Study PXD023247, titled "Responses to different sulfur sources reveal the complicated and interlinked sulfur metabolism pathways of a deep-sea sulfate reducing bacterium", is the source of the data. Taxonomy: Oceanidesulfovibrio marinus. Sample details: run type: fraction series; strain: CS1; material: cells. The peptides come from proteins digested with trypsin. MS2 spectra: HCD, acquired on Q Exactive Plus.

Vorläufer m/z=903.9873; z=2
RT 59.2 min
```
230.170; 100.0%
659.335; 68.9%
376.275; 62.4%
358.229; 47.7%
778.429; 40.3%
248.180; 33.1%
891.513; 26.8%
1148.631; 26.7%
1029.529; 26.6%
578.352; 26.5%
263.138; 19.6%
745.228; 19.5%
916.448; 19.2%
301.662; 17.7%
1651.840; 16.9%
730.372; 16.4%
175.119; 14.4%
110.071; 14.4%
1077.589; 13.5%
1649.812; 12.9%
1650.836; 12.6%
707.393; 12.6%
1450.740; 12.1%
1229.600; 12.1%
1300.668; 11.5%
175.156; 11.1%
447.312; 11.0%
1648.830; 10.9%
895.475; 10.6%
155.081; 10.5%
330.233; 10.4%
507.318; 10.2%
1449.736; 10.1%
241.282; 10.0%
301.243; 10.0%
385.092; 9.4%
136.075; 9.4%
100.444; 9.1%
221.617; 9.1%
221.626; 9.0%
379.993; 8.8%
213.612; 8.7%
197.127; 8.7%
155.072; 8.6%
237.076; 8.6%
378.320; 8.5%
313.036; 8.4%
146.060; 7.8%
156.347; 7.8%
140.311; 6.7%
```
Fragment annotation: 376.275: y1, 507.318: y2, 578.352: y3, 707.393: y4, 778.429: y5, 891.513: y6, 1077.589: y7, 1148.631: y8, 1449.736: y10, 358.229: b1, 659.335: b3, 730.372: b4, 916.448: b5, 1029.529: b6, 1229.600: b8, 1300.668: b9, 330.233: a1, 895.475: precursor-NH3++, 230.170: whole tag, 1450.740: y10 iso1
Proposed peptide: [+229.1629]-QWDAWIAEAMK[+229.1629]
Est. probability: 99%
Precursor error: +3.3 ppm
Cleavages seen: 9 of 10
Organism: Oceanidesulfovibrio marinus
Residues whose order the peaks leave open: W2-D3